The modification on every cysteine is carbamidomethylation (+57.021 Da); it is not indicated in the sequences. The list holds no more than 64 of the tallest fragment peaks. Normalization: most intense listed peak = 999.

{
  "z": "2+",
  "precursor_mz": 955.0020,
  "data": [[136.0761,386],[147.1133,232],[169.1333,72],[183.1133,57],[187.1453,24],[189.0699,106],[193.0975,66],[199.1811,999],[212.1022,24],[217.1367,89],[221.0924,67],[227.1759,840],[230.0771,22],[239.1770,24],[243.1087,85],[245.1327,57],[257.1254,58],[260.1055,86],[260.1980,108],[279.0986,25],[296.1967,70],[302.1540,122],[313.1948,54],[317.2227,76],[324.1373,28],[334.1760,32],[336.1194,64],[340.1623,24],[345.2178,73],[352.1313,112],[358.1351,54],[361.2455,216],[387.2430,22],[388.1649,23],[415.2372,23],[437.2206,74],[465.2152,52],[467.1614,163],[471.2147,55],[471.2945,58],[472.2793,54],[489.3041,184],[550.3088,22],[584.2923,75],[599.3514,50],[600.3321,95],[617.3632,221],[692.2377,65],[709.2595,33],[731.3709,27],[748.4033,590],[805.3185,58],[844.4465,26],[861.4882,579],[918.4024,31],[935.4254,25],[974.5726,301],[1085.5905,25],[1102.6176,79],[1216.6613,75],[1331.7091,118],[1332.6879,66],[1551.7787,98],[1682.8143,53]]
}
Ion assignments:
  147.11 y1 +K
  260.20 y2 +L
  361.25 y3 +T
  489.30 y4 +Q
  617.36 y5 +Q
  748.40 y6 +M
  861.49 y7 +I
  974.57 y8 +I
  1216.66 y10 +NQ
  1331.71 y11 +D
  1551.78 y13 +GY
  1682.81 y14 +M
  227.18 b2 +IL
  415.24 b4 +MG
  935.43 b8
  471.29 y4-H2O
  472.28 y4-NH3
  599.35 y5-H2O
  600.33 y5-NH3
  731.37 y6-NH3
  918.40 b8-NH3
  199.18 a2
  387.24 a4
  189.07 int MG
  193.10 int GY-CO
  217.14 int LM-CO
  221.09 int GY
  230.08 int DN
  243.11 int NQ
  245.13 int LM
  257.13 int QQ
  260.11 int MQ
  279.10 int YD
  302.15 int LMG
  336.12 int GYD
  352.13 int MGY
  358.14 int DNQ
  388.16 int MQQ
  465.22 int LMGY
  467.16 int MGYD
  136.08 imm. Y
Suggested sequence: ILMGYDNQIIMQQTLK, firm, 99%
Modified residues: none
Formula: C84H141N21O25S2
Mass error: +2.4 ppm
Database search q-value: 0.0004
Observed mass: 1907.989 Da
Peptide ends: one end was not made by the enzyme
Order not shown by the fragments: N7-Q8

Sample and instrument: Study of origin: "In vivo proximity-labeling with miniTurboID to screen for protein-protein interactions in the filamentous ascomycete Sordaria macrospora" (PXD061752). The origin of the sample is Sordaria macrospora. Experimental condition: material: mycelium, biotin affinity-enriched proteins; medium: Biomalt maize medium. Proteolysis was carried out with trypsin. Measured on Q Exactive HF. Fragment m/z values are singly charged equivalents where a charge could be assigned, and as recorded otherwise.